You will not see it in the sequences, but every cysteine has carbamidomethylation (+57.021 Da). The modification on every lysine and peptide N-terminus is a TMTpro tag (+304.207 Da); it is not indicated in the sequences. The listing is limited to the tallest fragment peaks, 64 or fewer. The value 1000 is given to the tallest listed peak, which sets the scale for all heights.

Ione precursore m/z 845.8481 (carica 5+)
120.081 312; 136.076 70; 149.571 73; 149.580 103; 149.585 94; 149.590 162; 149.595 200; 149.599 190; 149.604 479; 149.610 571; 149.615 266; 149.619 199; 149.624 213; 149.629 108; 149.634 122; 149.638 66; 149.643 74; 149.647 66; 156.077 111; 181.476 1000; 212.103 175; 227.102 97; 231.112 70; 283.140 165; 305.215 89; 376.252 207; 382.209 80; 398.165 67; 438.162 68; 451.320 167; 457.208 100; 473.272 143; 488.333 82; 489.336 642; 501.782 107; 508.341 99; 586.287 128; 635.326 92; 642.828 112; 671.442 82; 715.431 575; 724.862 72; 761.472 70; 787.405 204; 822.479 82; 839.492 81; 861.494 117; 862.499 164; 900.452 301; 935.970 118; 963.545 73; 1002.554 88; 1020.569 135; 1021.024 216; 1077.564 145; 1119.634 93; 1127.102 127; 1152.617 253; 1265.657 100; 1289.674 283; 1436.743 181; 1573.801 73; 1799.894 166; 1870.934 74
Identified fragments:
  635.326 y5
  861.494 y7
  1152.617 y9
  1289.674 y10
  1436.743 y11
  1573.801 y12
  787.405 y12++
  1799.894 y14
  900.452 y14++
  1870.934 y15
  935.970 y15++
  1021.024 y17++
  1077.564 y18++
  1127.102 y19++
  376.252 b1
  489.336 b2
  715.431 b4
  862.499 b5
  963.545 b6
  1020.569 b7
  1119.634 b8
  1002.554 b7-H2O
  212.103 int PN
  227.102 int PE
  283.140 int PNA
  382.209 int PNAV
  398.165 int DPNA
  120.081 imm(F)
  136.076 imm(Y)
  305.215 tag ion
Putative IDs:
  ALPEFTGVQTQDPNAVVIGLAPEHFHYQLLNQAFR (secure)
PTMs: only the fixed ones
Calculated monoisotopic mass: 4224.2081 Da
Mass error: -0.9 ppm
Matched intensity: 49%
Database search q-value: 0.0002
From protein: Haloacid dehalogenase-like hydrolase domain-containing protein 2 (Hdhd2, Q3UGR5)
Location: 98-132
Organism: Mus musculus
Order not fixed by the main ion series: P3-E4, Q9-V16, G19-L20, P22-E23, Y27-Q28, N31-R35

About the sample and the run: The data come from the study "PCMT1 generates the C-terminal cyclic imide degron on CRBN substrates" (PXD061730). Species listed for the study: Homo sapiens and Mus musculus. Recorded for this sample: run type: fraction series; material: hippocampus; tmt channels: wild type and Crbn knockout mice (4 each); fraction: 10. Enzyme: trypsin. Spectra were acquired by HCD fragmentation; the instrument was Orbitrap Eclipse.